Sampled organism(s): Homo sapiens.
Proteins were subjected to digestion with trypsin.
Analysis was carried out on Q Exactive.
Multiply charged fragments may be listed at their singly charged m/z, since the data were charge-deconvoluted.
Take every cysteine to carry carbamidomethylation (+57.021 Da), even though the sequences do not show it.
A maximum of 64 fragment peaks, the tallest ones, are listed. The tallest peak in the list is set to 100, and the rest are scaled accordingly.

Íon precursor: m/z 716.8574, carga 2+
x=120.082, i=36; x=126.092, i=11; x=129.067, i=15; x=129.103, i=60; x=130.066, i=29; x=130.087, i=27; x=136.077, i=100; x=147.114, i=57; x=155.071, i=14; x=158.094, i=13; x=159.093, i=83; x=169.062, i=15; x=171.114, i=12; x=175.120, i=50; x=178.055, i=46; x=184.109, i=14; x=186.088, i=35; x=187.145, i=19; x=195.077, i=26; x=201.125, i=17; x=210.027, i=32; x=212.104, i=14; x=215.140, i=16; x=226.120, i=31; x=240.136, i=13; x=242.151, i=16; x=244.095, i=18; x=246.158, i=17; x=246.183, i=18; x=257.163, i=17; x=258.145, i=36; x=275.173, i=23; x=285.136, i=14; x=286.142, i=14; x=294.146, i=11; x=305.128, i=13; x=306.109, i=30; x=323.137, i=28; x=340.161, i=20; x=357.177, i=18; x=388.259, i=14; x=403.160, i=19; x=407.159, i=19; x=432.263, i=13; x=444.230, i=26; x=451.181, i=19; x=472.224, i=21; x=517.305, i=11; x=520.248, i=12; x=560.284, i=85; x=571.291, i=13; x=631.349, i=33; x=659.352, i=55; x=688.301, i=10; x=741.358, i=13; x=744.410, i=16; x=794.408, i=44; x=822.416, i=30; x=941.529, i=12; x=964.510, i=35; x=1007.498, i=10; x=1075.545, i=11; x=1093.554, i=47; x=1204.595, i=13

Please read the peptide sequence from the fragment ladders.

At charge 2+, a precursor m/z of 716.8574 gives a neutral mass of 1431.700 Da.

Reading from the C-terminal end, the y series starts at water plus a proton (19.018):
y1 147.114: +128.096 = K
y2 275.173: +128.059 = Q
y3 388.259: +113.086 = L/I
y4 517.305: +129.046 = E
y5 631.349: +114.044 = N
y6 794.408: +163.059 = Y
y8 964.510: +170.102 = a gap that could be A + V, or G + L/I
y9 1093.554: +129.044 = E
The whole peptide (MH+) lies 339.15 above the last y ion, matching a gap, left open

b ions, from the N-terminus, starting at a proton (1.007):
b2 212.104: +211.097 = a gap that could be N + P
b3 340.161: +128.057 = Q

Result: {211.097}QE{170.102}YNELQK, incomplete where a mass is shown. L stands for leucine or isoleucine, which have the same mass.

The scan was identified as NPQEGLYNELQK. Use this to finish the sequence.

- NP: calculated 211.096, observed 211.097
- GL: calculated 170.106, observed 170.102
Calculated mass 1431.699 Da; observed 1431.700 Da.

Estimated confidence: 0.99
Peaks accounted for:
y1	147.114
y2	275.173
y3	388.259
y4	517.305
y5	631.349
y6	794.408
y8	964.510
y9	1093.554
b2	212.104
b3	340.161
y1-H2O	129.103
y1-NH3	130.087
y2-H2O	257.163
y2-NH3	258.145
y9-H2O	1075.545
y10-NH3	1204.595
b2-NH3	195.077
b3-NH3	323.137
a2	184.109
int(NEL)	357.177
int(YNE)	407.159
imm Y	136.077